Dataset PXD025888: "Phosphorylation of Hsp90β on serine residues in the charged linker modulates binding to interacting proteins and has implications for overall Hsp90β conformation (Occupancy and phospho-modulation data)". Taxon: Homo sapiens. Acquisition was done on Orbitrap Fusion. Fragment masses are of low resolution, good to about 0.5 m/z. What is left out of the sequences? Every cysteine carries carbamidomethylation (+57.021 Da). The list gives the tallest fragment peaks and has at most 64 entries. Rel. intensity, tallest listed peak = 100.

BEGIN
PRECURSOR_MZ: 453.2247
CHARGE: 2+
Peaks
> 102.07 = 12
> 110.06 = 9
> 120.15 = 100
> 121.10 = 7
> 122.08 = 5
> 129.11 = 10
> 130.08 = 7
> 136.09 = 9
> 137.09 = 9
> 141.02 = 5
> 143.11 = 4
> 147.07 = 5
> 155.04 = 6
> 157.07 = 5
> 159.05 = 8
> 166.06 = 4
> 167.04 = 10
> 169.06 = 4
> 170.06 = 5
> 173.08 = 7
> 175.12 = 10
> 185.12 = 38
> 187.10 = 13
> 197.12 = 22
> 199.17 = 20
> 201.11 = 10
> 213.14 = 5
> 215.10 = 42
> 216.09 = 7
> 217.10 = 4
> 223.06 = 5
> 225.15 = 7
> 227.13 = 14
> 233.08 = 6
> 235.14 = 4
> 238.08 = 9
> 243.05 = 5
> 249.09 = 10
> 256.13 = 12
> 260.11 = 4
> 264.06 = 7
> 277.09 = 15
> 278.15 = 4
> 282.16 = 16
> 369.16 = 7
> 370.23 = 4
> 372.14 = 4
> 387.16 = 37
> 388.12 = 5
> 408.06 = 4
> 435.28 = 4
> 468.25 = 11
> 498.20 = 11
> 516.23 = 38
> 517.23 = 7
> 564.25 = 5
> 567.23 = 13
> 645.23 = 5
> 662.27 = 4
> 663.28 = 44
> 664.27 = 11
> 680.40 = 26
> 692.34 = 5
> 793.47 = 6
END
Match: ELFEMAR(+10.01) (prob. 99%)
Mods: a heavy SILAC label on R7 | Formula: C33[13C]6H62N6[15N]4O12S | Calculated monoisotopic mass: 904.4352 Da | Precursor mass error: -0.4 ppm | Share of listed intensity explained: 52% | Cleavages seen: 5 of 6 | Observed mass: 904.435 Da | Order not shown by the fragments: E1-L2
Matched peaks: {"102.07": "a1+", "120.15": "immonium F", "167.04": "y1-H2O+", "185.12": "y1+", "215.10": "a2+", "225.15": "b2-H2O+", "238.08": "y2-H2O+", "243.05": "b2+", "256.13": "y2+", "369.16": "y3-H2O+", "372.14": "b3-H2O+", "387.16": "y3+", "388.12": "y3+ iso1", "498.20": "y4-H2O+", "516.23": "y4+", "517.23": "y4+ iso1", "645.23": "y5-H2O+", "663.28": "y5+", "664.27": "y5+ iso1"}